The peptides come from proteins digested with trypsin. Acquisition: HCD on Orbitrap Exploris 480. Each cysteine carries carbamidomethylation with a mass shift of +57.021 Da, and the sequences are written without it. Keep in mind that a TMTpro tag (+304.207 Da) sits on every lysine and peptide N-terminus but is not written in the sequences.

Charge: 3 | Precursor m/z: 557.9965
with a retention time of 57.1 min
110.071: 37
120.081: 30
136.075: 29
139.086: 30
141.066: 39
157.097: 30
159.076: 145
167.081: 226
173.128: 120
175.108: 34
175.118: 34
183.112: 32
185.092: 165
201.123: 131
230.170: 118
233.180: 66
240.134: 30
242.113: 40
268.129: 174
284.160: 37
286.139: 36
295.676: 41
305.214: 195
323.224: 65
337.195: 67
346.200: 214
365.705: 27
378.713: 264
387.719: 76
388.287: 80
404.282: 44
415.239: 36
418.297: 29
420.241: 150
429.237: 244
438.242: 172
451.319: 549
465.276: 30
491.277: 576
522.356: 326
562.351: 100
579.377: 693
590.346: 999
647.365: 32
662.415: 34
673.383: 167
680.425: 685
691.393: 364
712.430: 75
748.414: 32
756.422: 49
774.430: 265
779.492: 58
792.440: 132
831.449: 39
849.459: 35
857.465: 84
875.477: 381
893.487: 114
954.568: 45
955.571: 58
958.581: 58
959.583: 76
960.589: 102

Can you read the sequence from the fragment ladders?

Precursor record: m/z 557.9965 | charge 3+ | neutral mass 1670.968 Da.

Stepping through the y ions from the C-terminus, beginning from water plus a proton (19.018):
y1 451.319: +432.301 = K(+304.21)
y2 522.356: +71.037 = A
y3 579.377: +57.021 = G
y4 680.425: +101.048 = T
y5 779.492: +99.067 = V
Last y ion to whole peptide (MH+): 892.48 = an open gap

b series, N-terminal end first, starting from the mass of a proton (1.007):
b1 420.241: +419.234 = D with the terminal +304.21
b2 491.277: +71.036 = A
b3 590.346: +99.069 = V
b4 691.393: +101.047 = T
b5 792.440: +101.047 = T
b6 893.487: +101.047 = T

Spectrum assigned to DAVTTTVTGAK (calc. 1670.970 Da).

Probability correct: 99%
Interpreted peaks: 451.319 [y1+] | 522.356 [y2+] | 579.377 [y3+] | 680.425 [y4+] | 779.492 [y5+] | 420.241 [b1+] | 491.277 [b2+] | 590.346 [b3+] | 691.393 [b4+] | 792.440 [b5+] | 893.487 [b6+] | 662.415 [y4-H2O+] | 673.383 [b4-H2O+] | 774.430 [b5-H2O+] | 875.477 [b6-H2O+] | 562.351 [a3+] | 141.066 [internal-TG-H2O] | 159.076 [internal-TG] | 173.128 [internal-VT-CO] | 183.112 [internal-VT-H2O] | 201.123 [internal-VT] | 305.214 [intact tag]